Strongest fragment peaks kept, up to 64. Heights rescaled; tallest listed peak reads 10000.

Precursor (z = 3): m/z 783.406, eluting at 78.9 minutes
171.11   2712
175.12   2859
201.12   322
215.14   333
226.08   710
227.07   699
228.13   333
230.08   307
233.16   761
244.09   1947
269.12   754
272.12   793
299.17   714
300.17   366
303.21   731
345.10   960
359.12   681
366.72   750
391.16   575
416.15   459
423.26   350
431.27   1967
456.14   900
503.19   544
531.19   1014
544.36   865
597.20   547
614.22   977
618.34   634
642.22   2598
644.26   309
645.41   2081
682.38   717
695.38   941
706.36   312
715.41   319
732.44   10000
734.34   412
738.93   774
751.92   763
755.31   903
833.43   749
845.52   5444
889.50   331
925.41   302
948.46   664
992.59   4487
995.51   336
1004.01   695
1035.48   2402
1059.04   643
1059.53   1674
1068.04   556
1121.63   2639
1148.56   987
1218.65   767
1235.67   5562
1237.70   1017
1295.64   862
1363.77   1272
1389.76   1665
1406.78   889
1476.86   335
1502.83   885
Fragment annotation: none made
Putative peptide: unassigned

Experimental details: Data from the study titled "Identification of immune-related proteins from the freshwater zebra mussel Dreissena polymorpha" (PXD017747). Organism: Dreissena polymorpha. The protease here was trypsin. Which instrument? Q Exactive HF.